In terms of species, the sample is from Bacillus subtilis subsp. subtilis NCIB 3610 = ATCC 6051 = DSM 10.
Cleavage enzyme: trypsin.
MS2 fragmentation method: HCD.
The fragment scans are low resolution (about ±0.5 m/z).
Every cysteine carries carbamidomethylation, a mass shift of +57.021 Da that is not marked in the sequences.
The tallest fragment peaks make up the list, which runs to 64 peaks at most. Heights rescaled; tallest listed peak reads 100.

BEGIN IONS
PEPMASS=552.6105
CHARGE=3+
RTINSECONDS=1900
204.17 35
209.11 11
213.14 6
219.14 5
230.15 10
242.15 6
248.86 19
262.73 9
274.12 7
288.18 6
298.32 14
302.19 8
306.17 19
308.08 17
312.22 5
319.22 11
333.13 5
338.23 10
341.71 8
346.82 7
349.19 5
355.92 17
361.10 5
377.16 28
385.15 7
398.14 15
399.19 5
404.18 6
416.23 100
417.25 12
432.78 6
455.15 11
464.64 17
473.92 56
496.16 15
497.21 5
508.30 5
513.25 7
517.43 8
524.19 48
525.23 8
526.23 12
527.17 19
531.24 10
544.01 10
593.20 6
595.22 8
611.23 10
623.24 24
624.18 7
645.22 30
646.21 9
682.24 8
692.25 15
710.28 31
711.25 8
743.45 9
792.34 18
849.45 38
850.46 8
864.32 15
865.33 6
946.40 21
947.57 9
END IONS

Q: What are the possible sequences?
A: PAHAFVSPGFTQPDGK, firm

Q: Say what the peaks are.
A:
ion	m/z
y(2)+	204.17
b(5)++	262.73
b(3)-H2O+	288.18
b(3)+	306.17
b(6)++	312.22
y(3)+	319.22
a(4)+	349.19
b(7)++	355.92
b(4)+	377.16
y(4)-H2O+	398.14
b(8)++	404.18
y(4)+	416.23
y(4)+ M+1	417.25
b(9)++	432.78
y(9)++	473.92
a(5)+	496.16
y(10)-H2O++	508.30
y(10)++	517.43
b(5)+	524.19
b(5)+ M+1	525.23
y(5)-H2O+	526.23
y(5)-NH3+	527.17
b(6)+	623.24
b(6)+ M+1	624.18
y(6)+	645.22
y(6)+ M+1	646.21
b(7)-H2O+	692.25
b(7)+	710.28
b(7)+ M+1	711.25
y(7)+	792.34
y(8)+	849.45
y(8)+ M+1	850.46
b(9)+	864.32
b(9)+ M+1	865.33
y(9)+	946.40
y(9)+ M+1	947.57